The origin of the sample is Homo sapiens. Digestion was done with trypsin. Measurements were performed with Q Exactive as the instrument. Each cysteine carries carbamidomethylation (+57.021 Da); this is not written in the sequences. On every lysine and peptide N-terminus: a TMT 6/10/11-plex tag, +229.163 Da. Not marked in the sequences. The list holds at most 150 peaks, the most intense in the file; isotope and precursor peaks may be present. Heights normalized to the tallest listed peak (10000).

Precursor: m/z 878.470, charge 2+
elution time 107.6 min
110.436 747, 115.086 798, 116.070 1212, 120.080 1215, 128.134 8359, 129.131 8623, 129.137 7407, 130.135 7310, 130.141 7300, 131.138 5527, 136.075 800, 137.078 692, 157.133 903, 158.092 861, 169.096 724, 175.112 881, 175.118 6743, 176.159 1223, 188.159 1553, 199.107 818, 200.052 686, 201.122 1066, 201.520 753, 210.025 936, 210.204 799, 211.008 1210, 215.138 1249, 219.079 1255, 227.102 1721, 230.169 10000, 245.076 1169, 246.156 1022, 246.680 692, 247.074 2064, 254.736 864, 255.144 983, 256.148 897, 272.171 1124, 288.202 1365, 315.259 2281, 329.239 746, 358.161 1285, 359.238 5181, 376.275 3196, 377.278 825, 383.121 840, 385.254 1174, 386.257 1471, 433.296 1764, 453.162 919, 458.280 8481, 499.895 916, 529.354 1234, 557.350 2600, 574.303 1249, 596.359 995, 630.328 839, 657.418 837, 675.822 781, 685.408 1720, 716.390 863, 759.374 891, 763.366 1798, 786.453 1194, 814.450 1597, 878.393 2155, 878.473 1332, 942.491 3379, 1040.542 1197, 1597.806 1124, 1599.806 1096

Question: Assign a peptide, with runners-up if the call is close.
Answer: IDVQEPELEDLAR, 99%

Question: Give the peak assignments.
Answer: 175.12 y1, 246.16 y2, 359.24 y3, 716.39 y6, 942.49 y8, 458.28 b2, 557.35 b3, 685.41 b4, 814.45 b5, 1040.54 b7, 158.09 y1-NH3, 315.26 a1, 529.35 a3, 786.45 a5, 878.47 p++, 358.16 int. LED, 230.17 cleaved tag, 128.13 tag reporter, 129.13 tag reporter, 129.14 tag reporter, 130.14 tag reporter, 130.14 tag reporter, 131.14 tag reporter

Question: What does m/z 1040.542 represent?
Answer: m/z 1040.542 is labelled b7, which refers to the first 7 residues (IDVQEPE), charge 1+.

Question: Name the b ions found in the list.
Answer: b2, b3, b4, b5 and b7.

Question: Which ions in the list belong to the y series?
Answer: y1, y2, y3, y6 and y8.

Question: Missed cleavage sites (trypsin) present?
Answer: The peptide contains none.